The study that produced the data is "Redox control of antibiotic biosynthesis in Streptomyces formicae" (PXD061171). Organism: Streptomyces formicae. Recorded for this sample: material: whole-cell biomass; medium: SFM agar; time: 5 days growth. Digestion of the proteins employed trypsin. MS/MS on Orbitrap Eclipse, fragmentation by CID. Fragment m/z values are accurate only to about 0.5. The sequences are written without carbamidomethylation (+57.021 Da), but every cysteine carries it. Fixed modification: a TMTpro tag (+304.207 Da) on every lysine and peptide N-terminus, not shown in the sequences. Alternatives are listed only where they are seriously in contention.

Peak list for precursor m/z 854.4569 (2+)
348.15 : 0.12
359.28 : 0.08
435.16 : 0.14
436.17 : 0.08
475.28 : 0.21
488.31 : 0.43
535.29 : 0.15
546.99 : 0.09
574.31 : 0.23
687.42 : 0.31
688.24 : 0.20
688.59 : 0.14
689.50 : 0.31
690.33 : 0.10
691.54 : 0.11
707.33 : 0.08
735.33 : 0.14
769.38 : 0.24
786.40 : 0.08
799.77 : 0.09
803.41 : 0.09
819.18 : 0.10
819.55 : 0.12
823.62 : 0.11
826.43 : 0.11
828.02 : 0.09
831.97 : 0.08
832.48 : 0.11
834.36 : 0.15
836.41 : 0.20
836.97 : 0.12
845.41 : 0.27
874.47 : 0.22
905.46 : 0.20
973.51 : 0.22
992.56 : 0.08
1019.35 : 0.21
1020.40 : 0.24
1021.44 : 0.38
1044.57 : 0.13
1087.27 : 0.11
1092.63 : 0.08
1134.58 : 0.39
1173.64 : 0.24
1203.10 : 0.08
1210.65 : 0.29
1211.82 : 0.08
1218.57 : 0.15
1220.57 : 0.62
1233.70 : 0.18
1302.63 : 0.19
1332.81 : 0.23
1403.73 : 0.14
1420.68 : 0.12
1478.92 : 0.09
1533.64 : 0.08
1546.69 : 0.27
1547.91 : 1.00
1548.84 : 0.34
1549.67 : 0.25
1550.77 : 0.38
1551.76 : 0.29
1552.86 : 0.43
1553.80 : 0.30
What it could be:
#1 TEEAVASLDEALR | 0.99
Monoisotopic mass: 1706.9011 Da | Precursor error: -1.1 ppm | Matched intensity: 28% | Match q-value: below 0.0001 | Organism: Streptomyces formicae
What each peak is: y3 (359.28), y4 (488.31), b2 (535.29), a4 (707.33), b4 (735.33), y7-NH3 (786.40), y7 (803.41), b5 (834.36), precursor-H2O 2+ (845.41), y8 (874.47), b6 (905.46), y9 (973.51), b7 (992.56), y10 (1044.57), y11 (1173.64), b9 (1220.57), y12 (1302.63), b11 (1420.68), b12 (1533.64)